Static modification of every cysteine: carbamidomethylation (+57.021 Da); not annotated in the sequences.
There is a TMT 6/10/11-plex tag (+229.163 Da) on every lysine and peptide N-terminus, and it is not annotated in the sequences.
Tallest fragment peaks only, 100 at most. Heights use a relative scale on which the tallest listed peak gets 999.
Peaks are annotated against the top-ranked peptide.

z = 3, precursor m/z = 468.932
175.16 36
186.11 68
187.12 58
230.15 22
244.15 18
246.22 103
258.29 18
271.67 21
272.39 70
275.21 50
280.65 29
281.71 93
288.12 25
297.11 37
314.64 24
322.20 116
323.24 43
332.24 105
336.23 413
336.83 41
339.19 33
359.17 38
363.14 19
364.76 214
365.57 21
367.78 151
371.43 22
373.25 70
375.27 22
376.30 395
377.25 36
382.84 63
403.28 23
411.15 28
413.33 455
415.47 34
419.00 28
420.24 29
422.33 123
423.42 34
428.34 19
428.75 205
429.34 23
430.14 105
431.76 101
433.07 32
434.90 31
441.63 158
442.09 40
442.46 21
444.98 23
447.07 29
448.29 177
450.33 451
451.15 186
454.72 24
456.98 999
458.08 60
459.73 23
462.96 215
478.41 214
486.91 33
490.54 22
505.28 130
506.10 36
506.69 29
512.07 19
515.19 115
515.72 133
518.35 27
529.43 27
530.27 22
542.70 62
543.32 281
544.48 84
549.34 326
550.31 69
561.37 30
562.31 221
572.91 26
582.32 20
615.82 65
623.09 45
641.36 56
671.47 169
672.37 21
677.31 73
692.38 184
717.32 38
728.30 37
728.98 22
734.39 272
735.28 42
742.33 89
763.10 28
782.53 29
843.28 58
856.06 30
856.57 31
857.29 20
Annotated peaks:
281.71 → y3²⁺
332.24 → y4²⁺
376.30 → y1
377.25 → y1 isotope
413.33 → b5-H2O²⁺
422.33 → b5²⁺
462.96 → p-H2O³⁺
505.28 → y2
506.10 → y2 isotope
515.72 → b7²⁺
562.31 → y3
641.36 → b3
742.33 → b4
Proposed sequence: TYFTTGEK, probable
Mods: only the fixed ones; Bonds covered: 5 of 7; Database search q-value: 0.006; Measured neutral mass: 1403.774 Da

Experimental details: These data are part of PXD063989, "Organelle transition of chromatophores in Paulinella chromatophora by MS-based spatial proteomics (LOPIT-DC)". Species of origin: Paulinella chromatophora. Experimental condition: material: cells; channels: 10 differential centrifugation fractions plus whole cell lysate. Cleaved with trypsin. Instrument: Orbitrap Fusion Lumos; fragmentation: CID. Expect fragment mass errors of up to 0.5 m/z.